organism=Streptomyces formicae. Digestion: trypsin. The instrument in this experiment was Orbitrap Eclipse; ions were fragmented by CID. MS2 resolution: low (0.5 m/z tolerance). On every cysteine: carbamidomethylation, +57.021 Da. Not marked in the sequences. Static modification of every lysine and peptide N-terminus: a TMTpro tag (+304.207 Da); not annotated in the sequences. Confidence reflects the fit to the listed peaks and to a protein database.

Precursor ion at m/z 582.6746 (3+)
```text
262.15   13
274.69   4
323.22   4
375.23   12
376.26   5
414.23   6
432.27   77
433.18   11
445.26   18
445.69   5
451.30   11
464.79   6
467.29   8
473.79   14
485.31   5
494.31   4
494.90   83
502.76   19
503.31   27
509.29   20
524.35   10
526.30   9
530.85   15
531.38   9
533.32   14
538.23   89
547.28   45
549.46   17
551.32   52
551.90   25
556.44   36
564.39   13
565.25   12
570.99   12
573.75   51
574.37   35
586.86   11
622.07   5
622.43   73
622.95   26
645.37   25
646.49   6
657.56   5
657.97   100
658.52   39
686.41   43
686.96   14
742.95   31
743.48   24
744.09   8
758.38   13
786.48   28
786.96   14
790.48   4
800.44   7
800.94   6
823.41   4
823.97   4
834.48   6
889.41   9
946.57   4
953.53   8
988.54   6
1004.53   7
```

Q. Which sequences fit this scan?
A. {"GELDAVVLAAAGLSR": "firm, 99%"}

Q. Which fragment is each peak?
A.
* 262.15 = y2
* 323.22 = y7^2
* 375.23 = y3
* 414.23 = y4-H2O
* 432.27 = y4
* 433.18 = y4 isotope
* 485.31 = y5-H2O
* 494.90 = b7^2
* 503.31 = y5
* 551.32 = b8^2
* 574.37 = y6
* 586.86 = b9^2
* 622.43 = b10^2
* 645.37 = y7
* 646.49 = y7 isotope
* 657.97 = b11^2
* 686.41 = b12^2
* 742.95 = b13^2
* 758.38 = y8
* 786.48 = b14^2
* 790.48 = b5
* 889.41 = b6
* 988.54 = b7

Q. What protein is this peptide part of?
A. Porphobilinogen deaminase (hemC, A0A291QCY4), residues 164 to 178.

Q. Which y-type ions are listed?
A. y2, y3, y4, y5, y6, y7 and y8.